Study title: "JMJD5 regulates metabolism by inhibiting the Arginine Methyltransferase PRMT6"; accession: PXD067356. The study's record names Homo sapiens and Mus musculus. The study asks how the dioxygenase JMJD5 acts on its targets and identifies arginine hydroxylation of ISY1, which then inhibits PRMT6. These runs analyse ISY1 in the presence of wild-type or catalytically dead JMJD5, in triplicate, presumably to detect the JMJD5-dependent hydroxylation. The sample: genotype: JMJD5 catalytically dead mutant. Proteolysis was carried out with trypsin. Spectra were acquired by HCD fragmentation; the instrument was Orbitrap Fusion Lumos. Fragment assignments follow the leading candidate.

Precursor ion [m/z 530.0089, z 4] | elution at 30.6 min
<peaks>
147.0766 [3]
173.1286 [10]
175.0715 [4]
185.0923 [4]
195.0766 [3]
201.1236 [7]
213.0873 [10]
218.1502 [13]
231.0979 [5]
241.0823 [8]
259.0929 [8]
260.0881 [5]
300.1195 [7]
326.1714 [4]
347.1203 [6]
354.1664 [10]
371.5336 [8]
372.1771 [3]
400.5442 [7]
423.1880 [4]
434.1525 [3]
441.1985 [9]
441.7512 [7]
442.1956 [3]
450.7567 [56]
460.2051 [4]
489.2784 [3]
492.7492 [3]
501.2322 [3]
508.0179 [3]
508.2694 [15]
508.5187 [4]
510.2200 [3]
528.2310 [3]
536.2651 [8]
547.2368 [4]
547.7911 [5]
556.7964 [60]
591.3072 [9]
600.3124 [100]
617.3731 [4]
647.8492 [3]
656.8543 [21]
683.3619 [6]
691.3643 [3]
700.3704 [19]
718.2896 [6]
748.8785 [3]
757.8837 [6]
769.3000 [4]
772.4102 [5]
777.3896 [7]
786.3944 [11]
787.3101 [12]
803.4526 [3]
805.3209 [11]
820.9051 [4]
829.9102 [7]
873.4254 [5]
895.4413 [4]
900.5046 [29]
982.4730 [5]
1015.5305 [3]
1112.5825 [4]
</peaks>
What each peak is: 218.1502 [y2 +AK], 489.2784 [y4 +RD], 617.3731 [y5 +K], 803.4526 [y6 +W], 900.5046 [y7 +P], 450.7567 [y7++], 1015.5305 [y8 +D], 508.2694 [y8++], 1112.5825 [y9 +P], 556.7964 [y9++], 371.5336 [y9+++], 600.3124 [y10++ +S], 400.5442 [y10+++], 656.8543 [y11++ +L], 700.3704 [y12++ +S], 757.8837 [y13++ +D], 786.3944 [y14++ +G], 829.9102 [y15++ +S], 873.4254 [y16++ +S], 259.0929 [b2 +EE], 372.1771 [b3 +L], 718.2896 [b7], 805.3209 [b8 +S], 201.1236 [y2-NH3], 441.7512 [y7-H2O++], 547.7911 [y9-H2O++], 591.3072 [y10-H2O++], 647.8492 [y11-H2O++], 691.3643 [y12-H2O++], 748.8785 [y13-H2O++], 777.3896 [y14-H2O++], 820.9051 [y15-H2O++], 241.0823 [b2-H2O], 354.1664 [b3-H2O], 441.1985 [b4-H2O], 528.2310 [b5-H2O], 787.3101 [b8-H2O], 231.0979 [a2], 147.0766 [int(SS-CO)], 175.0715 [int(SS)], 185.0923 [int(SP)], 213.0873 [int(PD)], 260.0881 [int(SGD)], 300.1195 [int(SPD)], 347.1203 [int(SSGD)], 683.3619 [int(PWKRD)]
Proposed peptides: {"EELSSGDSLSPDPWKRDAK": 0.99}
Molecular formula: C90H141N25O34
Mass error: -0.4 ppm
Explained intensity: 88%
Cleavages seen: 15 of 18
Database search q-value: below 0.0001
Protein: Afadin (AFDN, P55196)
Protein positions: 1503-1521
Organism: Homo sapiens
Observed mass: 2116.006 Da
Stretches of unproven order: R16-D17, A18-K19